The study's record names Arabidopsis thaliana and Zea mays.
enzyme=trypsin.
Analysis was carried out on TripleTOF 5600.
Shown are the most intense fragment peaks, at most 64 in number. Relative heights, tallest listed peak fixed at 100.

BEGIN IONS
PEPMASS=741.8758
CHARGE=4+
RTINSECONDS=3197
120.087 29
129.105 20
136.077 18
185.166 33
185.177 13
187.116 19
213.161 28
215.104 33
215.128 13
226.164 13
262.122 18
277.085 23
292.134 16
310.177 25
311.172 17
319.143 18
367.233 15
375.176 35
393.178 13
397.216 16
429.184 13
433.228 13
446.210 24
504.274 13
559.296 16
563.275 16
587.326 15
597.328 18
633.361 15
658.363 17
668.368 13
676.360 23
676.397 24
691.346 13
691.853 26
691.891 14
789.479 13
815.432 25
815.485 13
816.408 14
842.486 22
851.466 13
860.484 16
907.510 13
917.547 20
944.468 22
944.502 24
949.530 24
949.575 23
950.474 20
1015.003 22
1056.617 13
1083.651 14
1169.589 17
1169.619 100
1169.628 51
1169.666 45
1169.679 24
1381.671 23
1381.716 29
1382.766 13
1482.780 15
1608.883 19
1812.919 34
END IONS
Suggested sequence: LVYQTALM[+15.9949]ESGFNLPDPKEFASSIYK - 0.99
Modified residues: oxidation on M8 | Molecular formula: C136H206N30O42S | Calculated mass: 2963.4627 Da | Share of listed intensity explained: 41% | Bond coverage: 15 of 25 | Measured neutral mass: 2963.474 Da
Fragment ions:
| m/z | ion |
|---|---|
| 129.11 | y1-H2O |
| 136.08 | Y immonium |
| 185.17 | a2 |
| 213.16 | b2 |
| 292.13 | internal SGF |
| 310.18 | y2 |
| 319.14 | internal GFN |
| 393.18 | internal YQT |
| 504.27 | b4 |
| 587.33 | b5-H2O |
| 597.33 | y5 |
| 658.36 | b6-H2O |
| 668.37 | y6 |
| 676.36 | b6 |
| 691.35 | y12++ |
| 789.48 | b7 |
| 815.43 | y7 |
| 944.47 | y8 |
| 950.47 | y17++ |
| 1015.00 | y18++ |
| 1169.62 | y10 |
| 1381.72 | y12 |
| 1608.88 | y14 |
| 1812.92 | y16 |